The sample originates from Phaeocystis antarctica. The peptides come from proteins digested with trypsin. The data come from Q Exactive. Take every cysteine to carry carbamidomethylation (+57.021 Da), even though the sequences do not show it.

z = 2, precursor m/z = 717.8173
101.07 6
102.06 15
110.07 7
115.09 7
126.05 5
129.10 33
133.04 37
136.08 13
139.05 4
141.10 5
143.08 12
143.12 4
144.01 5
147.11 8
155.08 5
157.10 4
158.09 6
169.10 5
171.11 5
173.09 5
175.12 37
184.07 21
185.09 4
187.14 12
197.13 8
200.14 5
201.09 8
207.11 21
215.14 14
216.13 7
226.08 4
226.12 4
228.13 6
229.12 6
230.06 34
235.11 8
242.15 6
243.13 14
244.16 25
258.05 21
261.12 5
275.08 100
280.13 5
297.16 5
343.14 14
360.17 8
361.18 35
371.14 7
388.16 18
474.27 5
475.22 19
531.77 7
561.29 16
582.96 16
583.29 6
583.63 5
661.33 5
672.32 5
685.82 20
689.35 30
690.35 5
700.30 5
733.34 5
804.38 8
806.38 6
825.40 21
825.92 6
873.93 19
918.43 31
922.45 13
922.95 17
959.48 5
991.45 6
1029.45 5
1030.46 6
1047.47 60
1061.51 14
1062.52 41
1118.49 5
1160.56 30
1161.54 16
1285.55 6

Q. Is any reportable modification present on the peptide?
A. No reportable modification.

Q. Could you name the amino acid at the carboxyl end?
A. R, arginine.

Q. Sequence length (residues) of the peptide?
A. The peptide is 12 residues long.

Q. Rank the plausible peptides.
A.
- CNIENDQSIGER: confident

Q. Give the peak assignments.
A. 101.07 immonium Q, 102.06 immonium E, 133.04 a1, 143.12 int(IG-CO), 158.09 y1-NH3, 171.11 int(IG), 175.12 y1, 200.14 int(NI-CO), 215.14 int(IE-CO), 228.13 int(NI), 243.13 int(IE), 258.05 b2-NH3, 275.08 b2, 360.17 a3, 361.18 y3, 371.14 b3-NH3, 388.16 b3, 474.27 y4, 561.29 y5, 672.32 y6-NH3, 689.35 y6, 804.38 y7, 918.43 y8, 1029.45 y9-H2O, 1030.46 y9-H2O isotope, 1047.47 y9, 1160.56 y10

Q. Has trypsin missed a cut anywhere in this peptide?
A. No.